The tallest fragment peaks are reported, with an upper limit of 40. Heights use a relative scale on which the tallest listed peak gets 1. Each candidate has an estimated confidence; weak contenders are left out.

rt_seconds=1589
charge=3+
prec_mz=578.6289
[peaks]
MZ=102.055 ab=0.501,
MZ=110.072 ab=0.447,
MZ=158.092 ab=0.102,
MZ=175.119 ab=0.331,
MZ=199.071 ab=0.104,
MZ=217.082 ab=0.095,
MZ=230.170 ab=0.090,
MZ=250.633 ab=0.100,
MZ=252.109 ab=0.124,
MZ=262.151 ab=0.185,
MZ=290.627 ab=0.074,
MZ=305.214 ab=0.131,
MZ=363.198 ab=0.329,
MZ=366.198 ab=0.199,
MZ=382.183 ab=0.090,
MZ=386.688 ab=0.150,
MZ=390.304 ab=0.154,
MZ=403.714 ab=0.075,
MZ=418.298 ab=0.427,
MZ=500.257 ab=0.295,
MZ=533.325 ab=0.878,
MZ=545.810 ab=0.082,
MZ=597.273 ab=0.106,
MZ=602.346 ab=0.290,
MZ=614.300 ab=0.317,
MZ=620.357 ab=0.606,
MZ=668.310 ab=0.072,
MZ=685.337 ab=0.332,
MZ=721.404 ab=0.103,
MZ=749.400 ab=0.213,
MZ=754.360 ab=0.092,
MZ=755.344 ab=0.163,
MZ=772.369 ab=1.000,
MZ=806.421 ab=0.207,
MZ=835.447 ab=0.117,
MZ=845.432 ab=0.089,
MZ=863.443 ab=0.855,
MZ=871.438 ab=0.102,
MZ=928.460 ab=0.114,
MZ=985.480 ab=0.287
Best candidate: (+304.21)-IDSEGGVSANHTSR
Posterior probability: 0.99
Monoisotopic mass: 1732.8665 Da | Matched intensity: 94% | Backbone bonds with an ion: 13 of 13 | Protein: Peroxisomal multifunctional enzyme type 2 (HSD17B4, P51659) | Protein positions: 302-315 | Precursor neutral mass: 1732.865 Da
Peak labels: {"y1 +R": 175.119, "y2 +S": 262.151, "y3 +T": 363.198, "y4 +H": 500.257, "y4^2": 250.633, "y5 +N": 614.300, "y6 +A": 685.337, "y7 +S": 772.369, "y7^2": 386.688, "y8 +V": 871.438, "y9 +G": 928.460, "y10 +G": 985.480, "b1 +(+304.21)-I": 418.298, "b2 +D": 533.325, "b3 +S": 620.357, "b4 +E": 749.400, "b5 +G": 806.421, "b6 +G": 863.443, "y1-NH3": 158.092, "y5-NH3": 597.273, "y6-NH3": 668.310, "y7-H2O": 754.360, "y7-NH3": 755.344, "b3-H2O": 602.346, "b6-H2O": 845.432, "a1": 390.304, "a4": 721.404, "a6": 835.447, "internal SE-H2O": 199.071, "internal SE": 217.082, "internal NH": 252.109, "E immonium": 102.055, "H immonium": 110.072, "cleaved tag": 305.214}

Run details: Sample origin: Homo sapiens. Time-resolved IMPRINTS-CETSA was used to profile changes in protein thermal stability and abundance in HEK293 cells treated with urolithin. Cells from three biological replicates treated with DMSO or urolithin for 30 min, 2 h, 6 h and 12 h were heated and multiplexed with TMT16 labels, and each multiplex was fractionated before LC-MS. Sample details: strain: HEK293; material: cells; fraction: 2. Enzymatic digestion was performed using trypsin. Fragmentation was carried out by HCD, with Q Exactive as the instrument.